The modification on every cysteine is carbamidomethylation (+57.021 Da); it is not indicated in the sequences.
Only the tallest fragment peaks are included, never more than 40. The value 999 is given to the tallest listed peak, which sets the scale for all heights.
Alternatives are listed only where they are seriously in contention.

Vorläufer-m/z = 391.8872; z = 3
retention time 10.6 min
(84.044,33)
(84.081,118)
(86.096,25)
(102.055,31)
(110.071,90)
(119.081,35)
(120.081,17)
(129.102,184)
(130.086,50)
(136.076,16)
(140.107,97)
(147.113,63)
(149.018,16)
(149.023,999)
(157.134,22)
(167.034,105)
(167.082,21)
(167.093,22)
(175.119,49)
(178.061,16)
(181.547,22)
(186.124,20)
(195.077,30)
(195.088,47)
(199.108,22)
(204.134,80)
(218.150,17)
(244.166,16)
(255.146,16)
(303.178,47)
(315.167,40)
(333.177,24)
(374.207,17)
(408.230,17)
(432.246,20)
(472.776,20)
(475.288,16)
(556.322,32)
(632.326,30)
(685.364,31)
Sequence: TQKK(prop)AEVEGK
Match confidence: very low, 20%
Other contenders: TQK(prop)KAEVEGK [very low, 20%]; other [low, 60%]
Measured neutral mass: 1172.640 Da
Fragment matches (first sequence): 129.102 -> y(1)-H2O, 84.081 -> immonium K-NH3, 204.134 -> y(2), 147.113 -> y(1), 130.086 -> y(1)-NH3, 315.167 -> y(3)-H2O, 84.044 -> immonium E-H2O, 102.055 -> immonium E, 632.326 -> y(6), 333.177 -> y(3), 167.093 -> y(3)²⁺, 432.246 -> y(4), 186.124 -> y(2)-H2O, 472.776 -> y(8)²⁺

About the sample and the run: The study's record names Escherichia coli and Homo sapiens. Experimental condition: strain: A549; material: cells; treatment: 4% formaldehyde fixation; dose: 1 mM labeling reagent; time: 30 min labeling; medium: Ham's F-12K with 10% FBS. Proteins were cut into peptides with trypsin. Instrument: Orbitrap Eclipse, HCD.